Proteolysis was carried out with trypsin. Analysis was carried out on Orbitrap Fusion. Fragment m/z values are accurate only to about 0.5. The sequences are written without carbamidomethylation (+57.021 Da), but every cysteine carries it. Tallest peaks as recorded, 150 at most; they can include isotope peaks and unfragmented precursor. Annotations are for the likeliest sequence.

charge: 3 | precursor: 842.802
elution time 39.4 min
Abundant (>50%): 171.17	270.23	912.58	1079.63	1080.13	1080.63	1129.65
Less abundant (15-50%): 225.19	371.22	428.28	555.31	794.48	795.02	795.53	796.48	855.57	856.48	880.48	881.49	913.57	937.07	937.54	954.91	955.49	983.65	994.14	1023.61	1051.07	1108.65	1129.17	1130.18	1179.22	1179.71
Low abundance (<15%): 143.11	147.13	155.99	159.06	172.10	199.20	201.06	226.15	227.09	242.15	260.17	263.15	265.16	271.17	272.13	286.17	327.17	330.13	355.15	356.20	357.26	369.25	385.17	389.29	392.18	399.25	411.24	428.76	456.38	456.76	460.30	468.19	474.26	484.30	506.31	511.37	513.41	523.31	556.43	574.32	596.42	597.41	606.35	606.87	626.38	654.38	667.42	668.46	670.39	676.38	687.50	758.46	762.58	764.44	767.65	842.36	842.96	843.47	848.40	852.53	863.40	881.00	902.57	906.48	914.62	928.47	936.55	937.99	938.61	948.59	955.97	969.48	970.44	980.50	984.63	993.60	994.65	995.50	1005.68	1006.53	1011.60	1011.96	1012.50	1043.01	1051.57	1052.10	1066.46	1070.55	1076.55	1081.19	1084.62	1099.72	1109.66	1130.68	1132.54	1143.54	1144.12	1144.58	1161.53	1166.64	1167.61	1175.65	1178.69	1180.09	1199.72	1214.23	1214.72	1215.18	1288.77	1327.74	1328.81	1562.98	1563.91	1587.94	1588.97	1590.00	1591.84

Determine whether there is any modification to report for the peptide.
No, none to report.

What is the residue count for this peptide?
Residue count: 25.

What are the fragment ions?
147.13	y1 +K
260.17	y2 +I
460.30	y4 +TV
574.32	y5 +N
687.50	y6 +L
758.46	y7 +A
855.57	y8 +P
428.28	y8++
912.58	y9 +G
983.65	y10 +A
1587.94	y15
794.48	y15++
880.48	y17++ +GD
937.07	y18++ +I
993.60	y19++ +I
1051.07	y20++ +D
1079.63	y21++ +G
1129.17	y22++ +V
1178.69	y23++ +V
1214.23	y24++ +A
171.17	b2 +VA
270.23	b3 +V
369.25	b4 +V
654.38	b7 +GDI
767.65	b8 +I
523.31	b6-H2O
143.11	a2
796.48	a9
242.15	a3 or y2-H2O
1084.62	y11 or b22++
1199.72	y12 or b12
913.57	y9 iso1
984.63	y10 iso1

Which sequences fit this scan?
VAVVGDIIGDPYKDTAGPALNTVIK, probability 0.99

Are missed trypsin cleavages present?
1, after K13.